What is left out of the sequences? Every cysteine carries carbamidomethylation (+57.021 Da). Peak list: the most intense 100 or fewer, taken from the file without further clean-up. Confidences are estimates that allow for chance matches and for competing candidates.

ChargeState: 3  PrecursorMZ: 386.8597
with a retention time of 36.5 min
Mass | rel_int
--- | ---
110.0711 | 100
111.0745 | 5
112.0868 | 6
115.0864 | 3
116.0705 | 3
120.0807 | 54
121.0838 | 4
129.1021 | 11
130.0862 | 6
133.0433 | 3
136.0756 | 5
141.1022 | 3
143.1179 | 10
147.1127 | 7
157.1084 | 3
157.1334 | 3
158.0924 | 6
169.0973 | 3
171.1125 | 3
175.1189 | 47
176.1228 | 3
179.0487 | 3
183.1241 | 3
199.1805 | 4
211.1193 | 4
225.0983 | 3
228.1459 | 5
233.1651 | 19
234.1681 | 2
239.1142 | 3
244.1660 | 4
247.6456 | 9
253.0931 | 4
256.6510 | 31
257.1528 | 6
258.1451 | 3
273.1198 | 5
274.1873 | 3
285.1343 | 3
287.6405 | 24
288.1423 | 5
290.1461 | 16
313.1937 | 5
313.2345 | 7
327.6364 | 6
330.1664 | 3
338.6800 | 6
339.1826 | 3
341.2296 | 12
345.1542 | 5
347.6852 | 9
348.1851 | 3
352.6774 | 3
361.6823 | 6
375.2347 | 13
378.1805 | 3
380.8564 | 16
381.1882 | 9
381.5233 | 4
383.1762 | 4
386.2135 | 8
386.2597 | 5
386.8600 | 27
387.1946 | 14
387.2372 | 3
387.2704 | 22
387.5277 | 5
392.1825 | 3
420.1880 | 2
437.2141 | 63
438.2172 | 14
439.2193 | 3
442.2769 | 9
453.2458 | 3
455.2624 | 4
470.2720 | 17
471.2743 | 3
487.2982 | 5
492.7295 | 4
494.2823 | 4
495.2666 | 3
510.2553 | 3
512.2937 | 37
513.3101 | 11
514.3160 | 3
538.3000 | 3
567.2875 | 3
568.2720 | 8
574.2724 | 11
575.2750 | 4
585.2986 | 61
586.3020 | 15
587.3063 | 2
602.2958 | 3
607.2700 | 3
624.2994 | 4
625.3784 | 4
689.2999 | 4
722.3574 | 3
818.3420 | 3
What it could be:
1) RAIEDHFDR (prob. 0.99)
Theoretical neutral mass: 1157.5578 Da
Precursor error: -0.4 ppm
Share of listed intensity explained: 66%
Cleavages seen: 7 of 8
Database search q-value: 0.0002
Protein's organism: Dehalobacter restrictus
Marked peaks: 110.07: immonium H, 111.07: immonium H+i, 112.09: immonium R-17, 120.08: immonium F, 121.08: immonium F+i, 157.11: y1-18, 158.09: y1-17, 175.12: y1, 176.12: y1+i, 211.12: b2-17, 225.10: internal DH-28, 228.15: b2, 253.09: internal DH, 273.12: y2-17, 285.13: internal HF, 287.64: y4^2, 288.14: y4^2+i, 290.15: y2, 313.23: a3, 341.23: b3, 345.15: y5^2, 352.68: b6-18^2, 361.68: b6^2, 380.86: prec-18^3, 381.19: prec-18^3+i, 381.52: prec-18^3+2i, 386.86: prec^3, 387.19: prec^3+i, 387.53: prec^3+2i, 420.19: y3-17, 437.21: y3, 438.22: y3+i, 439.22: y3+2i, 442.28: a4, 453.25: b4-17, 470.27: b4, 471.27: b4+i, 492.73: b8^2, 567.29: b5-18, 568.27: b5-17, 574.27: y4, 575.28: y4+i, 585.30: b5, 586.30: b5+i, 587.31: b5+2i, 689.30: y5, 722.36: b6, 818.34: y6

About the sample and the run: Peptides were generated by digestion with trypsin. MS/MS on Orbitrap Exploris 480, fragmentation by HCD.